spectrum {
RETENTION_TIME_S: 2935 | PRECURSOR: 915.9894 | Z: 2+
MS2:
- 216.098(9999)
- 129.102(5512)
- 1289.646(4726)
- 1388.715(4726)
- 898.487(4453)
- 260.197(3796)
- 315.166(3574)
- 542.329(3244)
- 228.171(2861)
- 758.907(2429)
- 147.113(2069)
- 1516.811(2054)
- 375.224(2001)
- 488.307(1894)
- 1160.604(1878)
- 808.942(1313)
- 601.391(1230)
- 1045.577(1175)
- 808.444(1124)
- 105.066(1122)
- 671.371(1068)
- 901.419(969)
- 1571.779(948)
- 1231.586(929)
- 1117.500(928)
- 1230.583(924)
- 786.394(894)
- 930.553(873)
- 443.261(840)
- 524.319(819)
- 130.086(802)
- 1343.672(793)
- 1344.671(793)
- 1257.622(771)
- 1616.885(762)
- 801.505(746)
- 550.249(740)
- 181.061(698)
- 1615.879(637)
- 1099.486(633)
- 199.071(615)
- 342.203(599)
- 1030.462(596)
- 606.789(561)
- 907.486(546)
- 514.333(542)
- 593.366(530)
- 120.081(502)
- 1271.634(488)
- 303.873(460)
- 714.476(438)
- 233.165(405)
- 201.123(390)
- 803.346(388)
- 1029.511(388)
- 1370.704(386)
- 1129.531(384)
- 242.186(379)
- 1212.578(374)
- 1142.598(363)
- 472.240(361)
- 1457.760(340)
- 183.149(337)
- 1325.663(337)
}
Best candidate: SQVKVEDDESLLLDLK (confidence 0.99)
PTMs: none
Chemical formula: C79H135N19O30
Monoisotopic mass: 1829.9622 Da
Matched intensity: 87%
Source protein: Caveolae-associated protein 4 (CAVIN4, Q5BKX8)
Peak annotations: y1 (147.113), y2 (260.197), y3 (375.224), y4 (488.307), y5 (601.391), y6 (714.476), y7 (801.505), y8 (930.553), y9 (1045.577), y10 (1160.604), y11 (1289.646), y12 (1388.715), y13 (1516.811), y13^2+ (758.907), y14 (1615.879), y14^2+ (808.444), b2 (216.098), b3 (315.166), b4 (443.261), b5 (542.329), b6 (671.371), b7 (786.394), b8 (901.419), b9 (1030.462), b10 (1117.500), b11 (1230.583), b12 (1343.672), b14 (1571.779), y1-H2O (129.102), y1-NH3 (130.086), y2-H2O (242.186), y10-H2O (1142.598), y11-H2O (1271.634), y12-H2O (1370.704), b2-NH3 (199.071), b5-H2O (524.319), b10-H2O (1099.486), b10-H2O^2+ (550.249), b11-H2O (1212.578), b11-H2O^2+ (606.789), b12-H2O (1325.663), a5 (514.333), int. SL (201.123), int. VK (228.171), int. LLD (342.203), int. KVED (472.240), y14^2+ isotope (808.942), b11 isotope (1231.586), b12 isotope (1344.671), y14 isotope (1616.885)

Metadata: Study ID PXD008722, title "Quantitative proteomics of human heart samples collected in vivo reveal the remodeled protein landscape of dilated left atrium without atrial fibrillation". The analysed material came from Homo sapiens. Sample details: material: right atrium biopsy; clinical group: mitral valve regurgitation; fraction: 7. The protease here was trypsin. Instrument = Q Exactive; fragmentation = HCD.